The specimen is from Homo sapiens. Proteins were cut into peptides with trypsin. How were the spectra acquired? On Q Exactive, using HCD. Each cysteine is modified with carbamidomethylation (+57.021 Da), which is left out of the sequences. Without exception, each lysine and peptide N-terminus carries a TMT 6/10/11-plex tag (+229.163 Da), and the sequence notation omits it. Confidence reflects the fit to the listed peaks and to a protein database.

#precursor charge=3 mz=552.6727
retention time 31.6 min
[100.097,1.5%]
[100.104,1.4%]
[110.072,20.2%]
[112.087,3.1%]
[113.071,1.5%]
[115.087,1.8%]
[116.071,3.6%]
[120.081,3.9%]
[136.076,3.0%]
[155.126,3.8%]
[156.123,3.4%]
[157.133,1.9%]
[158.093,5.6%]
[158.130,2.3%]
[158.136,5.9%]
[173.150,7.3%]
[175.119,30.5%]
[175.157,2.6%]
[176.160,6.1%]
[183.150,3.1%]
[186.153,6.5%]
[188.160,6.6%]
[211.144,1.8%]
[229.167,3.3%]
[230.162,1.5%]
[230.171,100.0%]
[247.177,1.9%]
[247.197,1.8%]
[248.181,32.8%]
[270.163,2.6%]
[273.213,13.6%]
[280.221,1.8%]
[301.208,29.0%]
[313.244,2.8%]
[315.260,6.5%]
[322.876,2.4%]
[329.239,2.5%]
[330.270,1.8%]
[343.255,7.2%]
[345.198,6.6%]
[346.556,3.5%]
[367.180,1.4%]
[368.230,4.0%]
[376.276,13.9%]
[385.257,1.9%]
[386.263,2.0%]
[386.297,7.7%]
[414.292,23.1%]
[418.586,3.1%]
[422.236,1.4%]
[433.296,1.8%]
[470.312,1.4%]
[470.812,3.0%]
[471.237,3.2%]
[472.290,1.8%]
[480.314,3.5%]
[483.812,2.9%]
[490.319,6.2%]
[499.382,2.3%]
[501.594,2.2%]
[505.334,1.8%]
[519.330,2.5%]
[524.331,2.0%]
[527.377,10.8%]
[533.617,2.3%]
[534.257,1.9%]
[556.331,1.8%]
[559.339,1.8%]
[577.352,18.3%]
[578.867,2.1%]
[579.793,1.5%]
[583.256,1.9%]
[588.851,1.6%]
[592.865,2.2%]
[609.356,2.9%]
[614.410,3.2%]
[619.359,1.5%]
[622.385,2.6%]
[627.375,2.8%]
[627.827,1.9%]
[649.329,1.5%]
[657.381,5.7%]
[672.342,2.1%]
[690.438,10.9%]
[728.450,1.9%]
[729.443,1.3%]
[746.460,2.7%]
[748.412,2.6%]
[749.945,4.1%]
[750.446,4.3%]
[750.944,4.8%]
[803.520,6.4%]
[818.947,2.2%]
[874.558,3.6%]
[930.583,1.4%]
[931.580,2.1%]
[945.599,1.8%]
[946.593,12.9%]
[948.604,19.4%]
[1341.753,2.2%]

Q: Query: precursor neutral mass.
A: Taking the proton mass 1.00728 off the m/z and then multiplying by 3 gives 1654.996 Da.

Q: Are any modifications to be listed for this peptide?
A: The answer is no.

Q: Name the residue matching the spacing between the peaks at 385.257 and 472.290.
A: The peaks are 87.033 apart, matching serine (S) with residue mass 87.032.

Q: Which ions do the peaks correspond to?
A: 175.119 = y1 +R; 385.257 = y3 +PL; 472.290 = y4 +S; 619.359 = y5 +F; 524.331 = y7^2 +KA; 588.851 = y8^2 +E; 657.381 = y9^2 +H; 343.255 = b1 +I; 480.314 = b2 +H; 609.356 = b3 +E; 483.812 = b4^2 +K; 519.330 = b5^2 +A; 592.865 = b6^2 +F; 158.093 = y1-NH3; 368.230 = y3-NH3; 948.604 = b4-H2O; 627.375 = b7-H2O^2; 315.260 = a1; 110.072 = immonium H; 112.087 = immonium R-NH3; 120.081 = immonium F; 230.171 = cleaved tag

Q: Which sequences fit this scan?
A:
  IHEKAFSPLR - 99%

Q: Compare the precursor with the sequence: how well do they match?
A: The deviation from the calculated m/z of 552.6714 is +2.3 ppm.

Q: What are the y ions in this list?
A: y1, y3, y4, y5, y7, y8 and y9.

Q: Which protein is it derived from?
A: Biglycan (BGN, P21810), residues 129 to 138.

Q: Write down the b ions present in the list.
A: b1, b2, b3, b4, b5 and b6.